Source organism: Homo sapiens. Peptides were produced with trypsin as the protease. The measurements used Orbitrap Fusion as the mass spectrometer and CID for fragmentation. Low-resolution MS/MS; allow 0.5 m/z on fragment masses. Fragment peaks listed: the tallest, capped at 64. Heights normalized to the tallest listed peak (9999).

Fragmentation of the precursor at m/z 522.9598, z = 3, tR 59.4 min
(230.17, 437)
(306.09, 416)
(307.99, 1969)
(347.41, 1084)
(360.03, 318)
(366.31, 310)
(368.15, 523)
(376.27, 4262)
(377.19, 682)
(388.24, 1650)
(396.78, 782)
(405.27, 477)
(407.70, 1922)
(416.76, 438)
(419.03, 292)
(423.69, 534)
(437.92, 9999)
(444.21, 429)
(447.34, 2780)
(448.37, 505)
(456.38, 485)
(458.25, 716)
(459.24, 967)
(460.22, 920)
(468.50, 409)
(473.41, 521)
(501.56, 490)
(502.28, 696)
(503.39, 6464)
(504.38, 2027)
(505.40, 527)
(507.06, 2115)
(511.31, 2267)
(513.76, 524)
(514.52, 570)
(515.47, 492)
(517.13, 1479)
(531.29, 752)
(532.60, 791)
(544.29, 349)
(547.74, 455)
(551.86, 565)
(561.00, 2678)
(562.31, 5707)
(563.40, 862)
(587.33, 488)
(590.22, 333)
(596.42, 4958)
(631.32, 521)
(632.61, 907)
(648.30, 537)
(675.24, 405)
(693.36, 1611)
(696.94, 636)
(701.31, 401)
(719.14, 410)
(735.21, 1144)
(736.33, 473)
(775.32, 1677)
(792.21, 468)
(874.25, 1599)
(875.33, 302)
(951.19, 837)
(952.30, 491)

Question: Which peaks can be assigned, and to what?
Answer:
  376.27 y1
  447.34 y2
  562.31 y3
  693.36 y4
  347.41 y4(2+)
  396.78 y5(2+)
  444.21 b2
  531.29 b3
  775.32 b5
  437.92 b6(2+)
  561.00 b8(2+)
  596.42 b9(2+)
  544.29 y3-18
  503.39 b7(2+) or a3
  517.13 p-18(3+)
  377.19 y1 iso1
  448.37 y2 iso1
  563.40 y3 iso1

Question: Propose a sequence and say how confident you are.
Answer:
#1 [+229.1629]-TISPM[+15.9949]VMDAK[+229.1629] (99%)